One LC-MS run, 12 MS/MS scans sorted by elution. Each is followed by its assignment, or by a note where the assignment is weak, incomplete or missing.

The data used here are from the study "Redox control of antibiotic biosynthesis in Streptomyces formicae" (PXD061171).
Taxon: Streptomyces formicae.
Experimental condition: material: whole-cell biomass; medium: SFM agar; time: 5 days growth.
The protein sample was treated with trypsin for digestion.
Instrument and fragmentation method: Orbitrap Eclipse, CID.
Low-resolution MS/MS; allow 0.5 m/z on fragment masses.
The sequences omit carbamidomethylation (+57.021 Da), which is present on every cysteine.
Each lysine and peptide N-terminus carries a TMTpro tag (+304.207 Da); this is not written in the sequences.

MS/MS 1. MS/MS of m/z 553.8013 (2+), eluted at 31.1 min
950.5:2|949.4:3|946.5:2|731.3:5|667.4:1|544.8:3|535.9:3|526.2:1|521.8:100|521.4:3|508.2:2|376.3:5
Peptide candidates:
* APPM(+15.99)SAGR, probability 0.60
Ion assignments:
950.5:2 <?>|949.4:3 <?>|946.5:2 <?>|731.3:5 <y7>|667.4:1 <?>|544.8:3 <parent-H2O^2+>|535.9:3 <?>|526.2:1 <?>|521.8:100 <?>|521.4:3 <?>|508.2:2 <?>|376.3:5 <b1>

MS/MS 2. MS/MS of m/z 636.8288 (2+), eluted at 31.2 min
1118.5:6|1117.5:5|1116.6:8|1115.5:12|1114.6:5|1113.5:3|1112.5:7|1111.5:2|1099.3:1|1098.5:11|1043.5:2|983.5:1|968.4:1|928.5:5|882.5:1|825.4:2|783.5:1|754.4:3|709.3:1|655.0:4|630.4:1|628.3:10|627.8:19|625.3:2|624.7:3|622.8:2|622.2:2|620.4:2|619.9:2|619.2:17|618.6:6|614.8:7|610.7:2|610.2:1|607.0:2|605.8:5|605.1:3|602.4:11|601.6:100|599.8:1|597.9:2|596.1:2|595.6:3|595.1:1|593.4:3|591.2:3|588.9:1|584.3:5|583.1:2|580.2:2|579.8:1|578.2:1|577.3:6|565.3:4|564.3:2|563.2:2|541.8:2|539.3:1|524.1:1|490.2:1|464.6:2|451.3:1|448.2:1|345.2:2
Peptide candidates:
* GQTYAGTDR, probability 0.90
Ion assignments:
1118.5:6 <?>|1117.5:5 <?>|1116.6:8 <?>|1115.5:12 <?>|1114.6:5 <?>|1113.5:3 <?>|1112.5:7 <?>|1111.5:2 <?>|1099.3:1 <b8 iso1>|1098.5:11 <b8>|1043.5:2 <?>|983.5:1 <?>|968.4:1 <?>|928.5:5 <?>|882.5:1 <?>|825.4:2 <b5>|783.5:1 <?>|754.4:3 <b4>|709.3:1 <?>|655.0:4 <?>|630.4:1 <?>|628.3:10 <?>|627.8:19 <parent-H2O^2+>|625.3:2 <?>|624.7:3 <?>|622.8:2 <?>|622.2:2 <?>|620.4:2 <?>|619.9:2 <?>|619.2:17 <?>|618.6:6 <?>|614.8:7 <?>|610.7:2 <?>|610.2:1 <?>|607.0:2 <?>|605.8:5 <?>|605.1:3 <?>|602.4:11 <?>|601.6:100 <?>|599.8:1 <?>|597.9:2 <?>|596.1:2 <?>|595.6:3 <?>|595.1:1 <?>|593.4:3 <?>|591.2:3 <b3>|588.9:1 <?>|584.3:5 <?>|583.1:2 <?>|580.2:2 <?>|579.8:1 <?>|578.2:1 <?>|577.3:6 <?>|565.3:4 <?>|564.3:2 <?>|563.2:2 <?>|541.8:2 <?>|539.3:1 <?>|524.1:1 <?>|490.2:1 <?>|464.6:2 <?>|451.3:1 <?>|448.2:1 <?>|345.2:2 <?>

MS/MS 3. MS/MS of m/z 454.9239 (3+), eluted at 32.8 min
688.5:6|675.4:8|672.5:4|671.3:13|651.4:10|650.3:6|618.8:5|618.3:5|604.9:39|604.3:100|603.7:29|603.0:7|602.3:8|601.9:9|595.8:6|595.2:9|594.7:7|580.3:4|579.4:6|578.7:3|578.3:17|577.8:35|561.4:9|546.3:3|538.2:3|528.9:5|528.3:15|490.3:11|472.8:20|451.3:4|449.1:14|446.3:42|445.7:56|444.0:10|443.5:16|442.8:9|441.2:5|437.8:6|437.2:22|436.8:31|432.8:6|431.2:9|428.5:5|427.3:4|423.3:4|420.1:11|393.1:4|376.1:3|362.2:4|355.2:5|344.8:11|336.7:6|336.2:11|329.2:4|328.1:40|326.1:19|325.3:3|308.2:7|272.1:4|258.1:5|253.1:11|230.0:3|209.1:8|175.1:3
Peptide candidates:
* GQANPYRPR, probability 0.90
Ion assignments:
688.5:6 <y5>|675.4:8 <b4>|672.5:4 <?>|671.3:13 <?>|651.4:10 <?>|650.3:6 <?>|618.8:5 <?>|618.3:5 <?>|604.9:39 <?>|604.3:100 <?>|603.7:29 <?>|603.0:7 <?>|602.3:8 <?>|601.9:9 <?>|595.8:6 <?>|595.2:9 <b8^2+>|594.7:7 <?>|580.3:4 <?>|579.4:6 <?>|578.7:3 <?>|578.3:17 <?>|577.8:35 <?>|561.4:9 <b3>|546.3:3 <?>|538.2:3 <?>|528.9:5 <?>|528.3:15 <?>|490.3:11 <b2>|472.8:20 <?>|451.3:4 <?>|449.1:14 <parent-H2O^3+>|446.3:42 <?>|445.7:56 <?>|444.0:10 <?>|443.5:16 <?>|442.8:9 <?>|441.2:5 <?>|437.8:6 <?>|437.2:22 <y7^2+>|436.8:31 <?>|432.8:6 <?>|431.2:9 <?>|428.5:5 <?>|427.3:4 <?>|423.3:4 <?>|420.1:11 <?>|393.1:4 <?>|376.1:3 <?>|362.2:4 <b1>|355.2:5 <?>|344.8:11 <y5^2+>|336.7:6 <?>|336.2:11 <?>|329.2:4 <?>|328.1:40 <?>|326.1:19 <?>|325.3:3 <?>|308.2:7 <?>|272.1:4 <y2>|258.1:5 <?>|253.1:11 <?>|230.0:3 <?>|209.1:8 <?>|175.1:3 <y1>

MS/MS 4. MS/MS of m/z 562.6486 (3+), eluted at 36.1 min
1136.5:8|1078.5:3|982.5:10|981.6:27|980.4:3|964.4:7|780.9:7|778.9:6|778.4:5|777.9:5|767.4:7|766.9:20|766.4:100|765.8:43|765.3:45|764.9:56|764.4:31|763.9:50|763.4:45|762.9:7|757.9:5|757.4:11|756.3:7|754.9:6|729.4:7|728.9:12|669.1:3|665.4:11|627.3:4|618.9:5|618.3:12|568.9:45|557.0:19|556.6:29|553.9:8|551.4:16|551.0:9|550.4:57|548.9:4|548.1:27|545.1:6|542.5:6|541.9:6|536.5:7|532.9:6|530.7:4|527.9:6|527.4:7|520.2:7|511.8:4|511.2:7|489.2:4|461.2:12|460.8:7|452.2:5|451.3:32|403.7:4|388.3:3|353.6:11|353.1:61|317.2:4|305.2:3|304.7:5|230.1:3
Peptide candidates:
* REDTNTDVK, probability 0.99
Ion assignments:
1136.5:8 <b7>|1078.5:3 <?>|982.5:10 <y6 iso1>|981.6:27 <y6>|980.4:3 <?>|964.4:7 <?>|780.9:7 <?>|778.9:6 <?>|778.4:5 <?>|777.9:5 <?>|767.4:7 <?>|766.9:20 <?>|766.4:100 <y4>|765.8:43 <?>|765.3:45 <?>|764.9:56 <?>|764.4:31 <?>|763.9:50 <?>|763.4:45 <?>|762.9:7 <?>|757.9:5 <?>|757.4:11 <?>|756.3:7 <?>|754.9:6 <?>|729.4:7 <?>|728.9:12 <?>|669.1:3 <?>|665.4:11 <y3>|627.3:4 <?>|618.9:5 <?>|618.3:12 <b8^2+>|568.9:45 <b7^2+>|557.0:19 <?>|556.6:29 <parent-H2O^3+>|553.9:8 <?>|551.4:16 <?>|551.0:9 <?>|550.4:57 <y2>|548.9:4 <?>|548.1:27 <?>|545.1:6 <?>|542.5:6 <?>|541.9:6 <?>|536.5:7 <?>|532.9:6 <?>|530.7:4 <?>|527.9:6 <?>|527.4:7 <?>|520.2:7 <?>|511.8:4 <?>|511.2:7 <b6^2+>|489.2:4 <?>|461.2:12 <b1>|460.8:7 <b5^2+>|452.2:5 <y1 iso1>|451.3:32 <y1>|403.7:4 <b4^2+>|388.3:3 <?>|353.6:11 <?>|353.1:61 <b3^2+>|317.2:4 <?>|305.2:3 <?>|304.7:5 <?>|230.1:3 <?>

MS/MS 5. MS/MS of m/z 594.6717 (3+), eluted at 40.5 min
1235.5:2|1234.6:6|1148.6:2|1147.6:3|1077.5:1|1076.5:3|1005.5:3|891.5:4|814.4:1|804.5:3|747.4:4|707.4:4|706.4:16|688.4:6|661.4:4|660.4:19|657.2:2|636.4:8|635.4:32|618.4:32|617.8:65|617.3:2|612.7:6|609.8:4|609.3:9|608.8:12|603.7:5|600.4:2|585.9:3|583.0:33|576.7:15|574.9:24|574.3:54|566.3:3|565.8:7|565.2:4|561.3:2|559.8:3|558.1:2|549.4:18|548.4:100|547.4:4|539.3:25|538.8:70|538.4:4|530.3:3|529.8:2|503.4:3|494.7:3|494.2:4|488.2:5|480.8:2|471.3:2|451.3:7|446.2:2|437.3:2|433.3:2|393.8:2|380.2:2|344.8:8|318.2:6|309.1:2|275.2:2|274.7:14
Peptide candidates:
* QQVSGSNAASPK, probability 0.99
Ion assignments:
1235.5:2 <b10 iso1>|1234.6:6 <b10>|1148.6:2 <b9 iso1>|1147.6:3 <b9>|1077.5:1 <b8 iso1>|1076.5:3 <b8>|1005.5:3 <b7>|891.5:4 <?>|814.4:1 <?>|804.5:3 <b5>|747.4:4 <b4>|707.4:4 <y4 iso1>|706.4:16 <y4>|688.4:6 <y4-H2O>|661.4:4 <b3 iso1>|660.4:19 <b3>|657.2:2 <?>|636.4:8 <y3 iso1>|635.4:32 <y3>|618.4:32 <?>|617.8:65 <b10^2+>|617.3:2 <?>|612.7:6 <?>|609.8:4 <?>|609.3:9 <?>|608.8:12 <b10-H2O^2+>|603.7:5 <?>|600.4:2 <?>|585.9:3 <?>|583.0:33 <?>|576.7:15 <?>|574.9:24 <?>|574.3:54 <b9^2+>|566.3:3 <?>|565.8:7 <?>|565.2:4 <?>|561.3:2 <b2>|559.8:3 <?>|558.1:2 <?>|549.4:18 <y2 iso1>|548.4:100 <y2>|547.4:4 <?>|539.3:25 <?>|538.8:70 <b8^2+>|538.4:4 <?>|530.3:3 <?>|529.8:2 <b8-H2O^2+>|503.4:3 <b7^2+>|494.7:3 <?>|494.2:4 <b7-H2O^2+>|488.2:5 <?>|480.8:2 <?>|471.3:2 <?>|451.3:7 <y1>|446.2:2 <?>|437.3:2 <?>|433.3:2 <?>|393.8:2 <?>|380.2:2 <?>|344.8:8 <y4-H2O^2+>|318.2:6 <y3^2+>|309.1:2 <?>|275.2:2 <?>|274.7:14 <y2^2+>

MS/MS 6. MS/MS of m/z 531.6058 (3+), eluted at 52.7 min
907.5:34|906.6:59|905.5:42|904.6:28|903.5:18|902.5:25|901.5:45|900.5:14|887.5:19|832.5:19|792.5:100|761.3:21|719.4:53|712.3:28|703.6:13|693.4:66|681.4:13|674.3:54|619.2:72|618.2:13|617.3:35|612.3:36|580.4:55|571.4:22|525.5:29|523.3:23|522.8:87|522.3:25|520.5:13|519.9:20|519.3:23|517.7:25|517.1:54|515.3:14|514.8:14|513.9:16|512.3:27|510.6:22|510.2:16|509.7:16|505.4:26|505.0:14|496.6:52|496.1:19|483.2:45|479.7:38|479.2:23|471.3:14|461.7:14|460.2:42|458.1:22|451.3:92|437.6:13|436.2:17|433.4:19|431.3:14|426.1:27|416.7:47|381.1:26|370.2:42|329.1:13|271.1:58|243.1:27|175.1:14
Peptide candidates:
* MPGELSGGEQQR, probability 0.99
Ion assignments:
907.5:34 <?>|906.6:59 <?>|905.5:42 <?>|904.6:28 <?>|903.5:18 <?>|902.5:25 <?>|901.5:45 <?>|900.5:14 <?>|887.5:19 <?>|832.5:19 <b5>|792.5:100 <?>|761.3:21 <y7>|719.4:53 <b4>|712.3:28 <?>|703.6:13 <?>|693.4:66 <?>|681.4:13 <?>|674.3:54 <y6>|619.2:72 <?>|618.2:13 <y5 iso1>|617.3:35 <y5>|612.3:36 <?>|580.4:55 <?>|571.4:22 <?>|525.5:29 <?>|523.3:23 <?>|522.8:87 <?>|522.3:25 <?>|520.5:13 <?>|519.9:20 <?>|519.3:23 <?>|517.7:25 <?>|517.1:54 <?>|515.3:14 <b2-H2O>|514.8:14 <?>|513.9:16 <?>|512.3:27 <?>|510.6:22 <?>|510.2:16 <?>|509.7:16 <?>|505.4:26 <a2>|505.0:14 <?>|496.6:52 <?>|496.1:19 <?>|483.2:45 <?>|479.7:38 <b7-H2O^2+>|479.2:23 <?>|471.3:14 <?>|461.7:14 <?>|460.2:42 <b6^2+>|458.1:22 <?>|451.3:92 <b6-H2O^2+>|437.6:13 <y8^2+>|436.2:17 <b1>|433.4:19 <?>|431.3:14 <y3>|426.1:27 <?>|416.7:47 <?>|381.1:26 <y7^2+>|370.2:42 <?>|329.1:13 <?>|271.1:58 <?>|243.1:27 <?>|175.1:14 <y1>

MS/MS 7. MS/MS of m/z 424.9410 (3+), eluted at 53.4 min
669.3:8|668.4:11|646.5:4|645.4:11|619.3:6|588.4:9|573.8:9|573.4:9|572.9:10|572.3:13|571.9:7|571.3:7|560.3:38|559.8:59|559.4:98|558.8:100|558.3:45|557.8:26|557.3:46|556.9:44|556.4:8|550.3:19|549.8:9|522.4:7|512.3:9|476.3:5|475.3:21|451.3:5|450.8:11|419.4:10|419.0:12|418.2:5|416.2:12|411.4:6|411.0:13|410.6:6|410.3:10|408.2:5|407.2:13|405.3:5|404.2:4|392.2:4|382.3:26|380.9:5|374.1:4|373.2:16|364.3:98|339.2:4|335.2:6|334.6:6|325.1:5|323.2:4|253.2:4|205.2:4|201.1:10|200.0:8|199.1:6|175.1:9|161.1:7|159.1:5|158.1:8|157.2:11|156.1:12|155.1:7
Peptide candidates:
* LGLGVRPTR, probability 0.90
Ion assignments:
669.3:8 <?>|668.4:11 <?>|646.5:4 <b4 iso1>|645.4:11 <b4>|619.3:6 <?>|588.4:9 <b3>|573.8:9 <?>|573.4:9 <?>|572.9:10 <?>|572.3:13 <?>|571.9:7 <?>|571.3:7 <?>|560.3:38 <?>|559.8:59 <?>|559.4:98 <?>|558.8:100 <?>|558.3:45 <?>|557.8:26 <?>|557.3:46 <?>|556.9:44 <?>|556.4:8 <?>|550.3:19 <b8^2+>|549.8:9 <?>|522.4:7 <?>|512.3:9 <?>|476.3:5 <b2 iso1>|475.3:21 <b2>|451.3:5 <?>|450.8:11 <b6^2+>|419.4:10 <?>|419.0:12 <?>|418.2:5 <b1>|416.2:12 <?>|411.4:6 <?>|411.0:13 <?>|410.6:6 <?>|410.3:10 <?>|408.2:5 <?>|407.2:13 <?>|405.3:5 <?>|404.2:4 <?>|392.2:4 <?>|382.3:26 <?>|380.9:5 <?>|374.1:4 <y3 iso1>|373.2:16 <y3>|364.3:98 <?>|339.2:4 <?>|335.2:6 <?>|334.6:6 <?>|325.1:5 <?>|323.2:4 <?>|253.2:4 <?>|205.2:4 <?>|201.1:10 <?>|200.0:8 <?>|199.1:6 <?>|175.1:9 <y1>|161.1:7 <?>|159.1:5 <?>|158.1:8 <?>|157.2:11 <?>|156.1:12 <?>|155.1:7 <?>

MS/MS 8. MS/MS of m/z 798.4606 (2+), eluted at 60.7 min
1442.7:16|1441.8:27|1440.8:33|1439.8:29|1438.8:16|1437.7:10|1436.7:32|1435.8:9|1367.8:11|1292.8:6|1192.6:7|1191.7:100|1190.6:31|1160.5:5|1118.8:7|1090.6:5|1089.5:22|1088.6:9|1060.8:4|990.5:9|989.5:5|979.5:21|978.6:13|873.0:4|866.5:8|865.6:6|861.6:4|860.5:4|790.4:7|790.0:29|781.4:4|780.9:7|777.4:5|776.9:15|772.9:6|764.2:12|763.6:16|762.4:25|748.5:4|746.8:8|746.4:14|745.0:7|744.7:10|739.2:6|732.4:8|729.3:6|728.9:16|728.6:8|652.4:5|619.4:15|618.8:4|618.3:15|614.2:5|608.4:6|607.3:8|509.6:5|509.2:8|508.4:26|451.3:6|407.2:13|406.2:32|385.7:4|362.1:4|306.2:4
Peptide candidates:
* TPDIEEVGK, probability 0.99
Ion assignments:
1442.7:16 <?>|1441.8:27 <?>|1440.8:33 <?>|1439.8:29 <?>|1438.8:16 <?>|1437.7:10 <?>|1436.7:32 <?>|1435.8:9 <?>|1367.8:11 <?>|1292.8:6 <?>|1192.6:7 <?>|1191.7:100 <?>|1190.6:31 <y8>|1160.5:5 <?>|1118.8:7 <?>|1090.6:5 <?>|1089.5:22 <?>|1088.6:9 <b7>|1060.8:4 <?>|990.5:9 <?>|989.5:5 <b6>|979.5:21 <?>|978.6:13 <y6>|873.0:4 <?>|866.5:8 <?>|865.6:6 <y5>|861.6:4 <?>|860.5:4 <b5>|790.4:7 <?>|790.0:29 <?>|781.4:4 <?>|780.9:7 <?>|777.4:5 <?>|776.9:15 <?>|772.9:6 <?>|764.2:12 <?>|763.6:16 <?>|762.4:25 <?>|748.5:4 <?>|746.8:8 <?>|746.4:14 <?>|745.0:7 <?>|744.7:10 <?>|739.2:6 <?>|732.4:8 <?>|729.3:6 <?>|728.9:16 <?>|728.6:8 <?>|652.4:5 <?>|619.4:15 <?>|618.8:4 <?>|618.3:15 <b3>|614.2:5 <?>|608.4:6 <?>|607.3:8 <y3>|509.6:5 <?>|509.2:8 <y2 iso1>|508.4:26 <y2>|451.3:6 <y1>|407.2:13 <?>|406.2:32 <b1>|385.7:4 <?>|362.1:4 <?>|306.2:4 <?>

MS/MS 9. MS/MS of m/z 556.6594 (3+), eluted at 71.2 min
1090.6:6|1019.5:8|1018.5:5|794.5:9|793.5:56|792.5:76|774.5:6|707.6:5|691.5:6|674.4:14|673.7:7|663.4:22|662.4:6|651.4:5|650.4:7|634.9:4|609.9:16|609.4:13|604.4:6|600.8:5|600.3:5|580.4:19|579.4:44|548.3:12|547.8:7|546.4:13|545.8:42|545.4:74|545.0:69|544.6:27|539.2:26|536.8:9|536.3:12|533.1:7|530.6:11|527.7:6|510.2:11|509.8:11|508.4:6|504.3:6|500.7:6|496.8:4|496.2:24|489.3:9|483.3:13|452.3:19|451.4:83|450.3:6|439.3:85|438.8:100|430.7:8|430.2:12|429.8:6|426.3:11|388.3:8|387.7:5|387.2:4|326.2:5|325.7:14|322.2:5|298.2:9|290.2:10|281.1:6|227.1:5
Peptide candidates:
* WLSTPEAQK, probability 0.99
Ion assignments:
1090.6:6 <?>|1019.5:8 <?>|1018.5:5 <b6>|794.5:9 <?>|793.5:56 <?>|792.5:76 <b4>|774.5:6 <b4-H2O>|707.6:5 <?>|691.5:6 <b3>|674.4:14 <?>|673.7:7 <?>|663.4:22 <a3>|662.4:6 <?>|651.4:5 <?>|650.4:7 <y3>|634.9:4 <?>|609.9:16 <?>|609.4:13 <b8^2+>|604.4:6 <b2>|600.8:5 <?>|600.3:5 <?>|580.4:19 <y2 iso1>|579.4:44 <y2>|548.3:12 <?>|547.8:7 <?>|546.4:13 <?>|545.8:42 <?>|545.4:74 <b7^2+>|545.0:69 <?>|544.6:27 <?>|539.2:26 <?>|536.8:9 <?>|536.3:12 <b7-H2O^2+>|533.1:7 <y7^2+>|530.6:11 <?>|527.7:6 <?>|510.2:11 <?>|509.8:11 <b6^2+>|508.4:6 <?>|504.3:6 <?>|500.7:6 <?>|496.8:4 <?>|496.2:24 <?>|489.3:9 <y6^2+>|483.3:13 <?>|452.3:19 <y1 iso1>|451.4:83 <y1>|450.3:6 <?>|439.3:85 <?>|438.8:100 <y5^2+>|430.7:8 <?>|430.2:12 <?>|429.8:6 <?>|426.3:11 <?>|388.3:8 <?>|387.7:5 <?>|387.2:4 <?>|326.2:5 <?>|325.7:14 <y3^2+>|322.2:5 <?>|298.2:9 <?>|290.2:10 <y2^2+>|281.1:6 <?>|227.1:5 <?>

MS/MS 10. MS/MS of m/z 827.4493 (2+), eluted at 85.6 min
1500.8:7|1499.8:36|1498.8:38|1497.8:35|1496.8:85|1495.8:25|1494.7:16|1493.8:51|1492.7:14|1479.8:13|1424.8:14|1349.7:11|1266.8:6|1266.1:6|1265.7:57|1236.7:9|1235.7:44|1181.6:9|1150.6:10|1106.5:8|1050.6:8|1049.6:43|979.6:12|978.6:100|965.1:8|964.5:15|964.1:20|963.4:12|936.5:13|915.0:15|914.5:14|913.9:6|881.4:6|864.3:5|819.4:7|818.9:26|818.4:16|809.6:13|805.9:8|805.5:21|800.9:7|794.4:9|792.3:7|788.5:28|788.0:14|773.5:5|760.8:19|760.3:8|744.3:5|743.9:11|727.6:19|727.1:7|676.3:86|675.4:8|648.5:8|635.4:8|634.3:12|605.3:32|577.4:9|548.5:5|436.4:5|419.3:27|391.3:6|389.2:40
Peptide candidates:
* NWAPYLTDTLR, probability 0.99
Ion assignments:
1500.8:7 <?>|1499.8:36 <?>|1498.8:38 <?>|1497.8:35 <?>|1496.8:85 <?>|1495.8:25 <?>|1494.7:16 <?>|1493.8:51 <?>|1492.7:14 <?>|1479.8:13 <b10>|1424.8:14 <?>|1349.7:11 <b9-NH3>|1266.8:6 <?>|1266.1:6 <?>|1265.7:57 <b8>|1236.7:9 <y10 iso1>|1235.7:44 <y10>|1181.6:9 <?>|1150.6:10 <b7>|1106.5:8 <?>|1050.6:8 <y9 iso1>|1049.6:43 <y9>|979.6:12 <y8 iso1>|978.6:100 <y8>|965.1:8 <?>|964.5:15 <?>|964.1:20 <?>|963.4:12 <?>|936.5:13 <b5>|915.0:15 <?>|914.5:14 <?>|913.9:6 <?>|881.4:6 <y7>|864.3:5 <?>|819.4:7 <?>|818.9:26 <?>|818.4:16 <parent-H2O^2+>|809.6:13 <?>|805.9:8 <?>|805.5:21 <?>|800.9:7 <?>|794.4:9 <?>|792.3:7 <?>|788.5:28 <?>|788.0:14 <?>|773.5:5 <b4>|760.8:19 <?>|760.3:8 <?>|744.3:5 <?>|743.9:11 <?>|727.6:19 <?>|727.1:7 <?>|676.3:86 <b3>|675.4:8 <?>|648.5:8 <a3>|635.4:8 <?>|634.3:12 <?>|605.3:32 <y5 or b2>|577.4:9 <a2>|548.5:5 <?>|436.4:5 <?>|419.3:27 <b1>|391.3:6 <a1>|389.2:40 <y3>

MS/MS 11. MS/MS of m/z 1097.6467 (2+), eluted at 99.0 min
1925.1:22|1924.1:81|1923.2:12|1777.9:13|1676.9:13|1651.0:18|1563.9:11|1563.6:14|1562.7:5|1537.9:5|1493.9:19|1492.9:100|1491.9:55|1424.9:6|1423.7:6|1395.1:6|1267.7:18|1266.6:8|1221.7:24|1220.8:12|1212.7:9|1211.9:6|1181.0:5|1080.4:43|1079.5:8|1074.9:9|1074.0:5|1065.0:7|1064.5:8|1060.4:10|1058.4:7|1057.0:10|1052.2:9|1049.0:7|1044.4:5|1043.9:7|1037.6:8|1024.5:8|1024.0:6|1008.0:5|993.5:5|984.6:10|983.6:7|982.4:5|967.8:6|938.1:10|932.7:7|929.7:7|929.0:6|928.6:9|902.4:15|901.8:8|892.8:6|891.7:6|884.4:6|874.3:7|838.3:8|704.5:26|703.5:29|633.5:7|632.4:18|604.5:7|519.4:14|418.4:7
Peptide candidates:
* LTLAPGAPADLVLLSADPR, probability 0.95
Ion assignments:
1925.1:22 <?>|1924.1:81 <?>|1923.2:12 <b17>|1777.9:13 <?>|1676.9:13 <?>|1651.0:18 <?>|1563.9:11 <?>|1563.6:14 <?>|1562.7:5 <?>|1537.9:5 <?>|1493.9:19 <?>|1492.9:100 <?>|1491.9:55 <y15>|1424.9:6 <?>|1423.7:6 <?>|1395.1:6 <?>|1267.7:18 <?>|1266.6:8 <y12>|1221.7:24 <?>|1220.8:12 <?>|1212.7:9 <?>|1211.9:6 <b10>|1181.0:5 <?>|1080.4:43 <?>|1079.5:8 <?>|1074.9:9 <?>|1074.0:5 <?>|1065.0:7 <?>|1064.5:8 <?>|1060.4:10 <?>|1058.4:7 <?>|1057.0:10 <?>|1052.2:9 <?>|1049.0:7 <?>|1044.4:5 <?>|1043.9:7 <?>|1037.6:8 <?>|1024.5:8 <?>|1024.0:6 <?>|1008.0:5 <?>|993.5:5 <?>|984.6:10 <?>|983.6:7 <y9>|982.4:5 <?>|967.8:6 <?>|938.1:10 <?>|932.7:7 <?>|929.7:7 <?>|929.0:6 <?>|928.6:9 <b7>|902.4:15 <?>|901.8:8 <?>|892.8:6 <?>|891.7:6 <?>|884.4:6 <?>|874.3:7 <?>|838.3:8 <?>|704.5:26 <?>|703.5:29 <b4>|633.5:7 <b3 iso1>|632.4:18 <b3>|604.5:7 <a3>|519.4:14 <b2>|418.4:7 <b1>

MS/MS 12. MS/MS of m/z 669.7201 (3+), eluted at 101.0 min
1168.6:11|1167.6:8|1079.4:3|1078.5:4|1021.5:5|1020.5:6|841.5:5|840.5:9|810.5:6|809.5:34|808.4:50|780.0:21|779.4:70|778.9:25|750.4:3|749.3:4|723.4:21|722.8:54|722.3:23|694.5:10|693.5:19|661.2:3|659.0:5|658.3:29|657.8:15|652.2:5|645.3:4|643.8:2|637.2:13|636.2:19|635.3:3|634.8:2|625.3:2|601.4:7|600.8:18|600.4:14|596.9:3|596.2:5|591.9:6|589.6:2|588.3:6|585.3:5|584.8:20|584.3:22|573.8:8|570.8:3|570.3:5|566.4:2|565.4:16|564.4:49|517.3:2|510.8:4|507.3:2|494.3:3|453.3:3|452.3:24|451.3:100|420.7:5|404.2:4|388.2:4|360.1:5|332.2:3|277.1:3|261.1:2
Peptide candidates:
* VLAGYPDFFELK, probability 0.99
Ion assignments:
1168.6:11 <?>|1167.6:8 <b8>|1079.4:3 <?>|1078.5:4 <?>|1021.5:5 <b7 iso1>|1020.5:6 <b7>|841.5:5 <y4 iso1>|840.5:9 <y4>|810.5:6 <?>|809.5:34 <?>|808.4:50 <b5>|780.0:21 <?>|779.4:70 <b11^2+>|778.9:25 <?>|750.4:3 <?>|749.3:4 <?>|723.4:21 <?>|722.8:54 <b10^2+>|722.3:23 <?>|694.5:10 <y3 iso1>|693.5:19 <y3>|661.2:3 <?>|659.0:5 <?>|658.3:29 <b9^2+>|657.8:15 <?>|652.2:5 <?>|645.3:4 <b4>|643.8:2 <?>|637.2:13 <?>|636.2:19 <?>|635.3:3 <?>|634.8:2 <?>|625.3:2 <?>|601.4:7 <?>|600.8:18 <?>|600.4:14 <y7^2+>|596.9:3 <?>|596.2:5 <?>|591.9:6 <?>|589.6:2 <?>|588.3:6 <b3>|585.3:5 <?>|584.8:20 <?>|584.3:22 <b8^2+>|573.8:8 <?>|570.8:3 <?>|570.3:5 <b3-H2O>|566.4:2 <?>|565.4:16 <y2 iso1>|564.4:49 <y2>|517.3:2 <b2>|510.8:4 <b7^2+>|507.3:2 <?>|494.3:3 <y5^2+>|453.3:3 <?>|452.3:24 <y1 iso1>|451.3:100 <y1>|420.7:5 <y4^2+>|404.2:4 <b1>|388.2:4 <?>|360.1:5 <?>|332.2:3 <?>|277.1:3 <?>|261.1:2 <?>